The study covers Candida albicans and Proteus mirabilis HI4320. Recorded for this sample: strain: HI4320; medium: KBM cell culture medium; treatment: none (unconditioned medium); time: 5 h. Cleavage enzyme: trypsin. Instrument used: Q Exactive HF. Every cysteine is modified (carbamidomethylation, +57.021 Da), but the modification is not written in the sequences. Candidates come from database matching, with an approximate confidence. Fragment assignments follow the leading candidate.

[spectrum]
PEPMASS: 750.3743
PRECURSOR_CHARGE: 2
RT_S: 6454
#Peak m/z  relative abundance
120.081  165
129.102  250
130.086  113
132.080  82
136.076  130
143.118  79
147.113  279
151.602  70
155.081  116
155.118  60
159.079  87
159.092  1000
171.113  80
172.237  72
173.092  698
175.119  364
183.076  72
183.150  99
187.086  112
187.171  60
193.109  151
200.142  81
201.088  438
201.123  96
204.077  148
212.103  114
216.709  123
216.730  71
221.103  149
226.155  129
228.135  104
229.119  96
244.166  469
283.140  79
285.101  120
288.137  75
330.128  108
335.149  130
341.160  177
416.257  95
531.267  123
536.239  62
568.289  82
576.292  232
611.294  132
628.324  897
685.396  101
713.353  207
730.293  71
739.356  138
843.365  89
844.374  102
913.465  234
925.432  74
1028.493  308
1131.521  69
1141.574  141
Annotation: 155.081 = b2-18, 159.092 = imm. W, 173.092 = b2, 175.119 = y1, 341.160 = b3-18, 416.257 = y3, 576.292 = y4, 713.353 = y5, 913.465 = y7, 1028.493 = y8, 1141.574 = y9
Matches:
#1 ATWLDSLHCLQR | 0.99
Modifications: only the fixed ones
Theoretical neutral mass: 1498.7351 Da
Mass error: -0.7 ppm
Matched intensity: 36%
Backbone bonds with an ion: 8 of 11
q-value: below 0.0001
Source protein: NADPH:quinone reductase (qor, B4EYI5)
Taxon: Proteus mirabilis
Neutral mass: 1498.734 Da
Stretches of unproven order: A1-T2, S6-L7, L10-Q11